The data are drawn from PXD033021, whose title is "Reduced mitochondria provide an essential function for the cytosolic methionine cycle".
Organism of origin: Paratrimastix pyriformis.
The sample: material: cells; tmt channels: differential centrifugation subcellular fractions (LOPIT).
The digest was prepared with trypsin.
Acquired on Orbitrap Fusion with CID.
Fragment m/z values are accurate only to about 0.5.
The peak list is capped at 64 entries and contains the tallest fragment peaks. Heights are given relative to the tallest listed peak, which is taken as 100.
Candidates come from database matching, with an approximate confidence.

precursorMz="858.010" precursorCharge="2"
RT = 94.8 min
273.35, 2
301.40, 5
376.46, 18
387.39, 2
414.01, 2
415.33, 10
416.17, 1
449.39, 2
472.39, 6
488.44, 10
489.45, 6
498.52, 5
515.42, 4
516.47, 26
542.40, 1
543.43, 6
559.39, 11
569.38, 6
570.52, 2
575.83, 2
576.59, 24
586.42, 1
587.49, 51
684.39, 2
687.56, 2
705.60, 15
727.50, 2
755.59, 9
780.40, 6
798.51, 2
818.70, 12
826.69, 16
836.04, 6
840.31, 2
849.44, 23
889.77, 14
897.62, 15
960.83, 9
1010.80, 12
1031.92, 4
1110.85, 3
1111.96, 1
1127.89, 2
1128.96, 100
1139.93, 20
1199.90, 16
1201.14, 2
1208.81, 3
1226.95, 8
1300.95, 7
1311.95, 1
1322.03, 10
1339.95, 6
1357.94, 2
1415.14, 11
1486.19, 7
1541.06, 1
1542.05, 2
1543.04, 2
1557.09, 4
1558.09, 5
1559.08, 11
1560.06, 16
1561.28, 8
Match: [+229.1629]-ANTAPAAAIESIK[+229.1629], very high
PTMs: a TMT 6/10/11-plex tag on the N-terminus and a TMT 6/10/11-plex tag on K13 | Calculated mass: 1714.0031 Da | Explained intensity: 79% | Species: Paratrimastix pyriformis
Peaks accounted for:
a1	273.35
b1	301.40
y1	376.46
b2	415.33
b2 M+1	416.17
a3	488.44
b3-H2O	498.52
b3	516.47
b4-H2O	569.38
y3	576.59
b4	587.49
y4-H2O	687.56
y4	705.60
b6	755.59
y5	818.70
b7	826.69
p-H2O^2	849.44
y6	889.77
b8	897.62
y7	960.83
b9	1010.80
y8	1031.92
y9-H2O	1110.85
y9-H2O M+1	1111.96
y9	1128.96
b10	1139.93
y10	1199.90
b11-H2O	1208.81
b11	1226.95
y11	1300.95
b12-H2O	1322.03
b12	1339.95
y12	1415.14